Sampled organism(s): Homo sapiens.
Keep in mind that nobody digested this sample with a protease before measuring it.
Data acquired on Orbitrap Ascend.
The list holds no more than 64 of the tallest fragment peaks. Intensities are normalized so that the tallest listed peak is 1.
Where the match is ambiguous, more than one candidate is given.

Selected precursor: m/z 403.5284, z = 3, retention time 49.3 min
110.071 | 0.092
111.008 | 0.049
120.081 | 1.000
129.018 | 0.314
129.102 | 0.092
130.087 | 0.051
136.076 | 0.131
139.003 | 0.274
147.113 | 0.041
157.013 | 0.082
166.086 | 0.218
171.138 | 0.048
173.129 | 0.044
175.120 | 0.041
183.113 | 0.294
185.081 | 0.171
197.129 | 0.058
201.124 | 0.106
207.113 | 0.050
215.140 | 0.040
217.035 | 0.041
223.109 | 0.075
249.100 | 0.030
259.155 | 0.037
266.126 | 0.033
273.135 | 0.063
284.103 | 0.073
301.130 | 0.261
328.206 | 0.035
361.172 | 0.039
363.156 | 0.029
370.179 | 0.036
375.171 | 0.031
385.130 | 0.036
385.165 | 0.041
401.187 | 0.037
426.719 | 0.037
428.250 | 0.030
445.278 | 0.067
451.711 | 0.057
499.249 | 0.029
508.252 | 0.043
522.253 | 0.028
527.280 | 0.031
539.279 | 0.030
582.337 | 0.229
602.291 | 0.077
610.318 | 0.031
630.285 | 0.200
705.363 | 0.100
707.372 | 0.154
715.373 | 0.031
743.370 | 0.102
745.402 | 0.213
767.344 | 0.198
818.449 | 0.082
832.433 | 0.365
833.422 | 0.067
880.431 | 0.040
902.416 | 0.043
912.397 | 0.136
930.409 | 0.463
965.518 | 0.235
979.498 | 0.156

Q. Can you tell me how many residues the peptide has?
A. The peptide is 9 residues long.

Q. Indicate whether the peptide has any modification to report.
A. Nope.

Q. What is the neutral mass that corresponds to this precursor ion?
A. 1207.563 Da, where the mass equals 3 times (m/z − 1.00728).

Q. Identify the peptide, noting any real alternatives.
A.
1. YHSERQELF (secure)

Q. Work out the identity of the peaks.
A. 110.071 imm. H | 120.081 imm. F | 136.076 imm. Y | 166.086 y1 | 273.135 a2 | 301.130 b2 | 401.187 b6++ | 522.253 b8++ | 902.416 a7 | 912.397 b7-H2O | 930.409 b7

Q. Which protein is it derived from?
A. SUN domain-containing ossification factor (SUCO, Q9UBS9), residues 465 to 473.